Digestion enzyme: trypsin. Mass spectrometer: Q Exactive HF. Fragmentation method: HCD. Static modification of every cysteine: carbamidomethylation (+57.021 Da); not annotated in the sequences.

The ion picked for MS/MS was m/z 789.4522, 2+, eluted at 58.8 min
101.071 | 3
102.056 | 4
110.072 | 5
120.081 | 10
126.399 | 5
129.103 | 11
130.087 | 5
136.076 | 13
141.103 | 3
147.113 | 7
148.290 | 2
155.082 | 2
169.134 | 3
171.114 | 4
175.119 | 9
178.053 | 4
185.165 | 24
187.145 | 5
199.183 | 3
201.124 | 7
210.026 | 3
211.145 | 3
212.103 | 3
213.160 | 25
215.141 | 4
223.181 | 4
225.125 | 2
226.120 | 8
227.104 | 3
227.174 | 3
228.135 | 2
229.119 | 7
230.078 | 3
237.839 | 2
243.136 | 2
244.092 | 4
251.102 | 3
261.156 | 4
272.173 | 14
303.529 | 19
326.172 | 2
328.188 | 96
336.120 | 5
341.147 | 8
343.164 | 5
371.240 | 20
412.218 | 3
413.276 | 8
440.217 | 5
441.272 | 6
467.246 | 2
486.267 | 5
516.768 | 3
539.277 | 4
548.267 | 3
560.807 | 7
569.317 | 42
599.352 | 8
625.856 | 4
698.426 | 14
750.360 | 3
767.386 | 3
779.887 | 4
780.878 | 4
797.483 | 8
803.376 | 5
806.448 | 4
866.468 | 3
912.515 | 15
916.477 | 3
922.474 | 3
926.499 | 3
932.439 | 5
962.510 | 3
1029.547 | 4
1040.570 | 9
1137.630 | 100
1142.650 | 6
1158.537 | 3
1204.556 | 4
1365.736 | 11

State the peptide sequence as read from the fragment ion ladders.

Converting the precursor at m/z 789.4522 (2+) to neutral mass gives 1576.890 Da.

y ladder (C-terminus first), start = water + proton (19.018):
y1 175.119: +156.101 = R
y2 272.173: +97.054 = P
y3 371.240: +99.067 = V
y4 486.267: +115.027 = D
y5 599.352: +113.085 = L/I
y6 698.426: +99.074 = V
y7 797.483: +99.057 = V
y8 912.515: +115.032 = D
y9 1040.570: +128.055 = Q
y10 1137.630: +97.060 = P
y12 1365.736: +228.106 = perhaps D + L/I, or E + V, or M + P (order unknown)
Gap between the last y ion and the whole peptide (MH+): 212.16 = perhaps L/I + V (order unknown)

The b-ion series, read from the N-terminus, with a start of 1.007 (one proton):
b2 213.160: +212.153 = perhaps L/I + V (order unknown)
b3 328.188: +115.028 = D
b4 441.272: +113.084 = L/I

The steps fix [212.153]DLPQDVVLDVPR, where a mass stands for residues that they leave open. Any L could be I.

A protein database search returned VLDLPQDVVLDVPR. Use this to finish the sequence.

212.153: VL, 212.152 by calculation
The whole peptide comes to 1576.882 Da, against 1576.890 measured.

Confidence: 99%
Fragment matches: 101.071 imm. Q; 175.119 y1; 185.165 a2; 201.124 int(LD-CO); 211.145 int(LP); 213.160 b2; 226.120 int(PQ); 229.119 int(LD); 244.092 int(QD); 272.173 y2; 326.172 int(DLP); 328.188 b3; 341.147 int(PQD); 343.164 int(QDV); 371.240 y3; 413.276 a4; 440.217 int(PQDV); 441.272 b4; 486.267 y4; 560.807 y10-NH3^2; 569.317 y10^2; 599.352 y5; 625.856 y11^2; 698.426 y6; 797.483 y7; 912.515 y8; 962.510 b9-NH3; 1040.570 y9; 1137.630 y10; 1365.736 y12